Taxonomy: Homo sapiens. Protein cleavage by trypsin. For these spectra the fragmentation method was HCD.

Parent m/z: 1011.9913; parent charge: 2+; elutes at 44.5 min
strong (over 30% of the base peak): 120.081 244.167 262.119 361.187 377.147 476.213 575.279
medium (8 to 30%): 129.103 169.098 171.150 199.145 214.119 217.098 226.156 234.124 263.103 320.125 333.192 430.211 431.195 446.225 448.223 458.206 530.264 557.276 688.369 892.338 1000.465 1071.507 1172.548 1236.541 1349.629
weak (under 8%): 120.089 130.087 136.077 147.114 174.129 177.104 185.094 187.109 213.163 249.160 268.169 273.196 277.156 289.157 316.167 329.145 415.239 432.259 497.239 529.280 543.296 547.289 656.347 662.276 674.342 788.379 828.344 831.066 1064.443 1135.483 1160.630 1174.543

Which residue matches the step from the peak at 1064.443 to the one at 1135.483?
Between the peaks lies a gap of 71.040, matching alanine (A), for which the residue mass is 71.037.

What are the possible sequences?
1. VVGGFDVLTAM(ox)ENVESDPK, 0.99

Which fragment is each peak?
m/z 120.081: immonium F
m/z 129.103: y1-H2O
m/z 130.087: y1-NH3
m/z 147.114: y1
m/z 171.150: a2
m/z 199.145: b2
m/z 214.119: int VGG
m/z 226.156: y2-H2O
m/z 244.167: y2
m/z 262.119: int GGF
m/z 320.125: int GFD
m/z 361.187: int VGGF
m/z 377.147: int GGFD
m/z 446.225: y4
m/z 547.289: a6
m/z 557.276: b6-H2O
m/z 575.279: b6
m/z 656.347: b7-H2O
m/z 674.342: b7
m/z 788.379: y7
m/z 1000.465: y9-CH4SO
m/z 1064.443: y9
m/z 1135.483: y10
m/z 1172.548: y11-CH4SO
m/z 1236.541: y11
m/z 1349.629: b13

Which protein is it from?
RING-type E3 ubiquitin-protein ligase PPIL2 (PPIL2, Q13356), residues 400 to 418.

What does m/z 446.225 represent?
The peak at m/z 446.225 comes from y4, that is, the last 4 residues (SDPK), charge 1+.

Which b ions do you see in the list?
b2, b6, b7 and b13.

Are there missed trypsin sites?
No missed cleavages.